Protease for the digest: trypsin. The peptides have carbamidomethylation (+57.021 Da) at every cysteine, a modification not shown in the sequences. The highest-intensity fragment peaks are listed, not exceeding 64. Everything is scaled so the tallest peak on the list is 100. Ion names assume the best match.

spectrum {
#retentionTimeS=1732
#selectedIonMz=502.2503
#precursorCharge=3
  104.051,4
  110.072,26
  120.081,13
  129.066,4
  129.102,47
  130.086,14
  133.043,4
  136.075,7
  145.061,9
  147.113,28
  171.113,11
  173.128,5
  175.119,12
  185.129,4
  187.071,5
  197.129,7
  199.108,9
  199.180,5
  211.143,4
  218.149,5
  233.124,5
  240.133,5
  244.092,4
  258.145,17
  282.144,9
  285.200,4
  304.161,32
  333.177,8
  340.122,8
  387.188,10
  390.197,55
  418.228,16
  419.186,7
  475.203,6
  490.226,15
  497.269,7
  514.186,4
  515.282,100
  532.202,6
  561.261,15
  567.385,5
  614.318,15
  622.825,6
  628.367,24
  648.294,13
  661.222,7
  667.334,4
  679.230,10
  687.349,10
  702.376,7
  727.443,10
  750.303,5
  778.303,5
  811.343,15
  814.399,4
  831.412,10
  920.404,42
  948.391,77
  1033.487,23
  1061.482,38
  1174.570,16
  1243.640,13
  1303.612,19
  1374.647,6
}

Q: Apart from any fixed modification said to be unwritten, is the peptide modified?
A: Yes, it carries oxidation on M7.

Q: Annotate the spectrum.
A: y1 (147.113); y4 (418.228); y5 (515.282); y5++ (258.145); y6 (628.367); b2 (145.061); b6 (532.202); b7 (679.230); b8 (778.303); y1-H2O (129.102); y1-NH3 (130.086); y5-H2O (497.269); b6-H2O (514.186); b7-H2O (661.222); internal-GEG (244.092); internal-PPS (282.144); imm M (104.051)

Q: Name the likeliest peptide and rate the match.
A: SGEGSNM(ox)VVIPPSSK - 0.99

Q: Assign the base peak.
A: m/z 515.282: y5, the last 5 residues (PPSSK), charge 1+.

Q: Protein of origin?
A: VWFA domain-containing protein (SMACR_00467, A0A8S9A381), residues 166 to 180.